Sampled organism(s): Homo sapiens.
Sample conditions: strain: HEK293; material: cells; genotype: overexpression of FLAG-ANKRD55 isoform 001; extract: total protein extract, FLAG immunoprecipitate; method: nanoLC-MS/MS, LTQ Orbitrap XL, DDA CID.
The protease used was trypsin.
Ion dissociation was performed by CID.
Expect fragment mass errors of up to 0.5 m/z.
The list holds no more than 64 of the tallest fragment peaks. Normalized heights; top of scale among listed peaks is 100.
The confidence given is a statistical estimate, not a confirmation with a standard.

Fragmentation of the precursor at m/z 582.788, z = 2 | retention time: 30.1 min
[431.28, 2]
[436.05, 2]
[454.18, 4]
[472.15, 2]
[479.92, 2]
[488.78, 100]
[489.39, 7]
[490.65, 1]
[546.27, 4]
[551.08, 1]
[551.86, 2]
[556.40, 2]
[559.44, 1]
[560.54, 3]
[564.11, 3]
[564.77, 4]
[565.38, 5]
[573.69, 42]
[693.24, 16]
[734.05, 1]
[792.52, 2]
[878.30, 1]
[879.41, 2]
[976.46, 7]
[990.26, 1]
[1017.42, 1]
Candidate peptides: {"STPSVFDQQR": "very high"}
Modifications: none; Chemical formula: C49H77N15O18; Theoretical neutral mass: 1163.5571 Da; Intensity explained: 83%; Cleavages seen: 5 of 9; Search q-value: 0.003; Protein: Ankyrin repeat domain-containing protein 55 (ANKRD55, Q3KP44); Species: Homo sapiens; Precursor neutral mass: 1163.561 Da
Peak assignments:
y3: 431.28
b5-H2O: 454.18
b5: 472.15
y8-H2O²⁺: 479.92
y8²⁺: 488.78
y4: 546.27
p-H2O²⁺: 573.69
y5: 693.24
y7: 879.41
y8: 976.46